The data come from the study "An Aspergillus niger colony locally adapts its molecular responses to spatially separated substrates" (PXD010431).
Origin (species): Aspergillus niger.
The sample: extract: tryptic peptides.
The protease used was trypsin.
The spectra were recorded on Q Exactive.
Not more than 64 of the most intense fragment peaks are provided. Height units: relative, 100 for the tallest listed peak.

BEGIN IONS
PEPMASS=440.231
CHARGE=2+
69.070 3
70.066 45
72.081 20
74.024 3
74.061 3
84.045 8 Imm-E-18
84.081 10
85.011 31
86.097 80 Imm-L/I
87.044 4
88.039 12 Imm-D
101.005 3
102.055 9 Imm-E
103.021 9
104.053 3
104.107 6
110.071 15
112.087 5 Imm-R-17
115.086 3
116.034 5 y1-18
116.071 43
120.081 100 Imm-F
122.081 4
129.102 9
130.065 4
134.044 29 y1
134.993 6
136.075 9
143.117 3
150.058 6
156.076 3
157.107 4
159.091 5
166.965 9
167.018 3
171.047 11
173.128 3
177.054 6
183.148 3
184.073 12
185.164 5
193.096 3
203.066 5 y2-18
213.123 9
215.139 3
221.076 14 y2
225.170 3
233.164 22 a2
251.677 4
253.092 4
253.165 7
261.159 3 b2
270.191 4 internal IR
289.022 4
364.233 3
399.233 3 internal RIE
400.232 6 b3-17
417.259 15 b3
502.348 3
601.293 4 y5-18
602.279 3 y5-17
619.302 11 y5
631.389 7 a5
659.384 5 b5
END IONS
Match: FIRIESD
Confidence: likely